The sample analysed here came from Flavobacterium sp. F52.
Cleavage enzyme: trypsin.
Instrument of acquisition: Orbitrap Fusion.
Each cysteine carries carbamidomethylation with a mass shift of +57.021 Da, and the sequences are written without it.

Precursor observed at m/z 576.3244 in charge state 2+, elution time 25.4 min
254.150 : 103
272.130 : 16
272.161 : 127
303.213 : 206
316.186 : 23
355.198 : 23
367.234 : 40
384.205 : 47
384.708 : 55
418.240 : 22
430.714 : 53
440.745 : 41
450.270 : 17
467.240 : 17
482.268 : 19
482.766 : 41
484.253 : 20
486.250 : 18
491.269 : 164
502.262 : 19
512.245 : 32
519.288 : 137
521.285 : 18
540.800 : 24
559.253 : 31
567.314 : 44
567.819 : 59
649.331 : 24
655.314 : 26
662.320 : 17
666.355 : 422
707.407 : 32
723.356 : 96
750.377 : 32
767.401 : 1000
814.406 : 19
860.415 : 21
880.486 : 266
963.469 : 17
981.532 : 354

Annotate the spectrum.
y2 +KR 303.21 | y3 +D 418.24 | y4 +T 519.29 | y5 +F 666.36 | y6 +T 767.40 | y6^2 384.21 | y7 +I 880.49 | y7^2 440.75 | y8 +T 981.53 | y8^2 491.27 | b3 +GIT 272.16 | y4-NH3 502.26 | y5-NH3 649.33 | y6-NH3 750.38 | y8-H2O^2 482.27 | b3-H2O 254.15 | b4-H2O 367.23 | precursor-H2O^2 567.31 | internal TIT 316.19 | precursor-H2O^2 13C 567.82

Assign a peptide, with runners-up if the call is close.
1. GITITFTDKR: 99%